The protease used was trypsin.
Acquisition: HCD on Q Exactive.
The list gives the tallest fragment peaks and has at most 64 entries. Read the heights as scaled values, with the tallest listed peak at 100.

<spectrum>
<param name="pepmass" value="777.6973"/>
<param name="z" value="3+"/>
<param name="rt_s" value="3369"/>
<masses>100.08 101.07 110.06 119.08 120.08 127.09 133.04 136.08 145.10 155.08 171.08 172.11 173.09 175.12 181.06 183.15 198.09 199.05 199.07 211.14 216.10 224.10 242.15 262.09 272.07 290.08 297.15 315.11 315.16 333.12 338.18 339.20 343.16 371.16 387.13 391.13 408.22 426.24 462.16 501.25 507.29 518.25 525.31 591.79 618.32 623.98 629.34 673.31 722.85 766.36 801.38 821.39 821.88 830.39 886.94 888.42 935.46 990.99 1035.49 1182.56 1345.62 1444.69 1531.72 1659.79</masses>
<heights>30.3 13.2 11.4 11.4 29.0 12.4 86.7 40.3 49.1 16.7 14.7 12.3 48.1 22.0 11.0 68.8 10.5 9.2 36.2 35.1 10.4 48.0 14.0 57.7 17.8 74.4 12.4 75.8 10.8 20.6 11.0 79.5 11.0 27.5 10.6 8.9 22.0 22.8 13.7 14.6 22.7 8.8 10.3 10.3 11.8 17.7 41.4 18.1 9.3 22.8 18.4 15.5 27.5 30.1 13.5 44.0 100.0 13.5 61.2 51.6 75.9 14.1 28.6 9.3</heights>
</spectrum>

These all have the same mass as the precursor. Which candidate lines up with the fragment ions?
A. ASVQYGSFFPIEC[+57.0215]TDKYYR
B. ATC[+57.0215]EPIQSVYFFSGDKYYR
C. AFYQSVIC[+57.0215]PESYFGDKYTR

Option B. Count of matched b and y ions: 4 for A, 23 for B and 1 for C.

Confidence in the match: 99%
Matched peaks: 935.46 = y15²⁺; 133.04 = imm(C(cam)); 339.20 = internal-PIQ; 1345.62 = y10; 315.11 = b3-H2O; 290.08 = internal-C[+57.0215]E; 183.15 = internal-PI-CO; 1035.49 = y8; 262.09 = internal-TC[+57.0215]; 1182.56 = y9; 145.10 = a2; 173.09 = b2; 888.42 = y7; 629.34 = y4; 136.08 = imm(Y); 211.14 = internal-PI; 830.39 = y13²⁺; 120.08 = imm(F); 1531.72 = y12; 821.88 = y13-NH3²⁺; 766.36 = y12²⁺; 426.24 = internal-PIQS; 175.12 = y1; 333.12 = b3; 801.38 = y6; 673.31 = y10²⁺; 272.07 = internal-C[+57.0215]E-H2O; 155.08 = b2-H2O; 821.39 = y13-H2O²⁺; 501.25 = y3; 1444.69 = y11; 242.15 = internal-IQ; 462.16 = b4; 886.94 = y14²⁺; 990.99 = y16-H2O²⁺; 101.07 = imm(Q); 297.15 = internal-QSV-H2O; 338.18 = y2; 315.16 = internal-QSV; 387.13 = internal-C[+57.0215]EP; 198.09 = internal-QS-H2O; 216.10 = internal-QS; 591.79 = y9²⁺; 525.31 = internal-PIQSV; 722.85 = y11²⁺; 1659.79 = y13; 391.13 = internal-TC[+57.0215]E; 518.25 = y8²⁺